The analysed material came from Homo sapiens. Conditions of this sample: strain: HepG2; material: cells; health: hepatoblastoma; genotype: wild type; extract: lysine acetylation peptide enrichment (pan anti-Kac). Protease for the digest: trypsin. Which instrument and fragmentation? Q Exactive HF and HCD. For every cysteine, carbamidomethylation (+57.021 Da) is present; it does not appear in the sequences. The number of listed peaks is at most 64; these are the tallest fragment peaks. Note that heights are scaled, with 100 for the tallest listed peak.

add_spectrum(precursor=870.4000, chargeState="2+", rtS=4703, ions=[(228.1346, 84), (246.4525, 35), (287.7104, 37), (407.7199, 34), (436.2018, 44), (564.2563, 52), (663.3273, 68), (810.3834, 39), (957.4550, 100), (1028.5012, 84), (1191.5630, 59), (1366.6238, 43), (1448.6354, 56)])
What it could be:
1) GK(+42.01)M(+15.99)SSYAFFVQTCR - almost certain, 98%
Modifications: acetylation on K2 and oxidation on M3 | Elemental formula: C76H114N20O23S2 | Theoretical neutral mass: 1738.7807 Da | Share of listed intensity explained: 72% | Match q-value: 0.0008 | Measured neutral mass: 1738.785 Da
Labelled peaks: 228.1346 [b2] | 436.2018 [y3] | 564.2563 [y4] | 663.3273 [y5] | 810.3834 [y6] | 957.4550 [y7] | 1028.5012 [y8] | 1191.5630 [y9]